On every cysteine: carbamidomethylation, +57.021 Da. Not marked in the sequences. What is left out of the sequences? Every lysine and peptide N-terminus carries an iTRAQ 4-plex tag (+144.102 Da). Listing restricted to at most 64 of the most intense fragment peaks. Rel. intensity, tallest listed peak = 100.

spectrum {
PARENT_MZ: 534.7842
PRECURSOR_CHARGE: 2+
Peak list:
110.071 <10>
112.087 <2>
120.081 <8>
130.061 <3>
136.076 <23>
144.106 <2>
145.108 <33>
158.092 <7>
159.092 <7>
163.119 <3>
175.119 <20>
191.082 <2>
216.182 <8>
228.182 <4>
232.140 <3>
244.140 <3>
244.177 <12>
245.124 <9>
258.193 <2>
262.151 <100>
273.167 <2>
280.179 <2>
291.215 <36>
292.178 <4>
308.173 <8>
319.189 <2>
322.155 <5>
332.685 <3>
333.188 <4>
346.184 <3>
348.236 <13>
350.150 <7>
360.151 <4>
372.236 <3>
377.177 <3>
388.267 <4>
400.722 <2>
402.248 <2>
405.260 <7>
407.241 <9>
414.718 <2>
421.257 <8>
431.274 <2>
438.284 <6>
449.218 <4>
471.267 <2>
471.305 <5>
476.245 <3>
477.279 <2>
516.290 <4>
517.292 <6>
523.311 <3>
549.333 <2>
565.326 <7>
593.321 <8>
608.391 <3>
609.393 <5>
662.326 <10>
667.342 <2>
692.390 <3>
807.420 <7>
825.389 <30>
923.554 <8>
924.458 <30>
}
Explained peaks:
mz,ion
112.087,imm R-NH3
136.076,imm Y
145.108,whole tag
158.092,y1-NH3
159.092,imm W
175.119,y1
216.182,a1
244.140,y2-H2O
244.177,b1
245.124,y2-NH3
262.151,y2
322.155,int YW-CO
350.150,int YW
360.151,y3-NH3
377.177,y3
407.241,b2
449.218,int YWV
476.245,y4
565.326,a3
593.321,b3
662.326,y5
692.390,b4
807.420,b5
825.389,y6
Candidates, best first:
- VYWVDSR (very strong)
Molecular formula: C47[13C]3H73N12[15N]O13
Calculated mass: 1067.5522 Da
Bonds covered: 6 of 6
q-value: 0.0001
Protein: Low-density lipoprotein receptor-related protein 2 (Lrp2, A2ARV4)
Residues: 570-576
Species: Mus musculus
Order not fixed by the main ion series: none

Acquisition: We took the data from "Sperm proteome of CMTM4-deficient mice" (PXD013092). In terms of species, the sample is from Mus musculus. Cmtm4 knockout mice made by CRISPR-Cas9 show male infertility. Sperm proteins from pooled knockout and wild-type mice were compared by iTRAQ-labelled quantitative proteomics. Recorded for this sample: material: sperm; itraq mix: Cmtm4 knockout and wild type. The protease here was trypsin. Source instrument: Q Exactive.